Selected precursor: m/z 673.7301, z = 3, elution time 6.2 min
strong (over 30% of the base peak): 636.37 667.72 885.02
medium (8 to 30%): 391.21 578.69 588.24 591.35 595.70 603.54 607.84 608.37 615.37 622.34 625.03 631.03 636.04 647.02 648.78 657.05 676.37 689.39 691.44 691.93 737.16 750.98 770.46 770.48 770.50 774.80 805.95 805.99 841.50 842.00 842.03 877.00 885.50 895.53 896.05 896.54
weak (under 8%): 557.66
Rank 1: LHSAPAVQTKSKKTLAKPN
Estimated probability: 0.90
PTMs: none | Formula: C89H155N27O26 | Precursor error: +2.4 ppm | Species: Mus musculus | Precursor neutral mass: 2018.168 Da
Annotation: b4-H2O (391.21); y11++ (608.37); y18+++ (636.04); precursor-H2O+++ (667.72); b7 (676.37); y15++ (805.99); y16++ (841.50); y16++ isotope (842.00); y17++ (885.02); b17++ (895.53)

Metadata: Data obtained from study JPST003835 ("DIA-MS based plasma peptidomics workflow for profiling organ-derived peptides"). Origin (species): Mus musculus. Endogenous peptide extraction from mouse plasma (6 µL equivalent) and organs (400 µg equivalent); timsTOF HT LC-MS with DDA and DIA acquisition; some liver DDA runs compare precursor charge ranges 1-5 and 2-5. Digestion enzyme: none used. The mass spectrometer used for acquisition was timsTOF HT.